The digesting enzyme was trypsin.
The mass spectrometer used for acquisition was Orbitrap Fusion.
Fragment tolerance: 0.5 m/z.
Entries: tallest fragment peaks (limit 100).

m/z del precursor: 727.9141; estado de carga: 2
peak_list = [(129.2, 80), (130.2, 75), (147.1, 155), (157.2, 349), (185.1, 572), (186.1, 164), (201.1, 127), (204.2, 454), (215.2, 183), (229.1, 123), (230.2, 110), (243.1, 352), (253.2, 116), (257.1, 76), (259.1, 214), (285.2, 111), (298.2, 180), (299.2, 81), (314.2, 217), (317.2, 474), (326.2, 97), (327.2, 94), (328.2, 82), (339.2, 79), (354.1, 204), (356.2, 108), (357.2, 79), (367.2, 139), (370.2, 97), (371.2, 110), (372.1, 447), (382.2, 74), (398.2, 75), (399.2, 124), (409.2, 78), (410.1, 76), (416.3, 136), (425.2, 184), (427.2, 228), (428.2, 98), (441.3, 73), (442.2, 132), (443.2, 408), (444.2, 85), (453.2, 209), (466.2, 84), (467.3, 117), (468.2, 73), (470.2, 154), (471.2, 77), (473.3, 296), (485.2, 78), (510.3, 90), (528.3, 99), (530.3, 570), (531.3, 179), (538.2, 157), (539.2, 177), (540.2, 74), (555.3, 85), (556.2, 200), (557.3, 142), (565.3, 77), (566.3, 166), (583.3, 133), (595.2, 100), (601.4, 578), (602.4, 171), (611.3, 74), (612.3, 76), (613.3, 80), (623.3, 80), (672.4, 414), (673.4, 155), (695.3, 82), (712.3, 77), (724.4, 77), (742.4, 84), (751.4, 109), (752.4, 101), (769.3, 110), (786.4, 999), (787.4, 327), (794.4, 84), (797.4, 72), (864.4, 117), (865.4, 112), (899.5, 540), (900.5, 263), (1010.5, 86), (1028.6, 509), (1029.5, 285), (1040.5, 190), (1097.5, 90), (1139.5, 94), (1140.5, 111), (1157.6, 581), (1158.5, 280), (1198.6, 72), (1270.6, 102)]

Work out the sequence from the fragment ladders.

Precursor record: m/z 727.9141 | charge 2+ | neutral mass 1453.814 Da.

y series read C-terminus first; origin at water plus a proton (19.018):
y1 147.1: +128.1 = K/Q
y2 204.2: +57.1 = G
y3 317.2: +113.0 = L/I
y4 416.3: +99.1 = V
y5 473.3: +57.0 = G
y6 530.3: +57.0 = G
y7 601.4: +71.1 = A
y8 672.4: +71.0 = A
y9 786.4: +114.0 = N
y10 899.5: +113.1 = L/I
y11 1028.6: +129.1 = E
y12 1157.6: +129.0 = E
y13 1270.6: +113.0 = L/I
From the final y ion to the full peptide (MH+): 184.2 = a gap that fits A + L/I, or P + S (order open)

Reading the b ions from the N-terminus, with a proton (1.007) as the start:
b2 185.1: +184.1 = a gap that fits A + L/I, or P + S (order open)
b3 298.2: +113.1 = L/I
b4 427.2: +129.0 = E
b5 556.2: +129.0 = E

Result: [184.1 Da]LEELNAAGGVLG(K/Q), incomplete where a mass is shown. Mass does not tell L from I, so L stands for either.

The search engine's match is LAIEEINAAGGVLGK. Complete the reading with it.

The gap of 184.1 is LA, calculated 184.121.
Calculated mass 1453.814 Da; observed 1453.814 Da.

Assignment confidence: 99%
Assigned peaks:
147.1,y1
157.2,a2
185.1,b2
204.2,y2
298.2,b3
317.2,y3
398.2,y4-H2O
399.2,a4 or y4-NH3
409.2,b4-H2O
416.3,y4
427.2,b4
473.3,y5
528.3,a5
530.3,y6
531.3,y6 isotope
538.2,b5-H2O
556.2,b5
601.4,y7
602.4,y7 isotope
672.4,y8
673.4,y8 isotope
786.4,y9
787.4,y9 isotope
899.5,y10
900.5,y10 isotope
1010.5,y11-H2O
1028.6,y11
1029.5,y11 isotope
1139.5,y12-H2O
1157.6,y12
1158.5,y12 isotope
1270.6,y13